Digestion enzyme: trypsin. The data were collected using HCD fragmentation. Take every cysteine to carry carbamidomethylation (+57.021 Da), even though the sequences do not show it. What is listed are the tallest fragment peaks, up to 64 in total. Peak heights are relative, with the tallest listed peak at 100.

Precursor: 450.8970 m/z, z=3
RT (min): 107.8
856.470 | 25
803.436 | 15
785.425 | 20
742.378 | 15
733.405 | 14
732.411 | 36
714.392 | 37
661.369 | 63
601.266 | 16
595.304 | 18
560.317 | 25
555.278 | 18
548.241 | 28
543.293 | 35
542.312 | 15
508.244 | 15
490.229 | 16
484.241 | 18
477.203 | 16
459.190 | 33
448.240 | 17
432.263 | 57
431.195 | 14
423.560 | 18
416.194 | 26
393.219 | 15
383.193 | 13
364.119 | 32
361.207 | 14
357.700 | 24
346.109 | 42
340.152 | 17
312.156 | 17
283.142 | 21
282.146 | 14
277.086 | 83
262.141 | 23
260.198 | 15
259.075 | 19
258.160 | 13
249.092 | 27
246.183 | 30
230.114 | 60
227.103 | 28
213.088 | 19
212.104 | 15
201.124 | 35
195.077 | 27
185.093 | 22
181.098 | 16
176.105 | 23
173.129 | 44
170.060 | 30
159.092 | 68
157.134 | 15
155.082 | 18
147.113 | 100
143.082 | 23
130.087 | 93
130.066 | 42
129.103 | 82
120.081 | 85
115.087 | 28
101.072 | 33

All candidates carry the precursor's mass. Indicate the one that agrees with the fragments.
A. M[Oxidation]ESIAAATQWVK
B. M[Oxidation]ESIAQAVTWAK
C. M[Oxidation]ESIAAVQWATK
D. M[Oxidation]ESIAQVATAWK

M[Oxidation]ESIAAATQWVK, listed as A.

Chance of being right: 99%
Marked peaks: 147.113 = y1, 246.183 = y2, 432.263 = y3, 560.317 = y4, 661.369 = y5, 732.411 = y6, 803.436 = y7, 277.086 = b2, 364.119 = b3, 477.203 = b4, 548.241 = b5, 129.103 = y1-H2O, 130.087 = y1-NH3, 542.312 = y4-H2O, 543.293 = y4-NH3, 714.392 = y6-H2O, 357.700 = y6-H2O++, 785.425 = y7-H2O, 393.219 = y7-H2O++, 856.470 = y8-H2O, 213.088 = b2-CH4SO, 259.075 = b2-H2O, 346.109 = b3-H2O, 459.190 = b4-H2O, 484.241 = b5-CH4SO, 555.278 = b6-CH4SO, 601.266 = b6-H2O, 249.092 = a2, 115.087 = int AA-CO, 143.082 = int AA, 173.129 = int SI-CO, 201.124 = int SI, 212.104 = int TQ-H2O, 230.114 = int TQ, 416.194 = int TQW, 101.072 = imm Q, 159.092 = imm W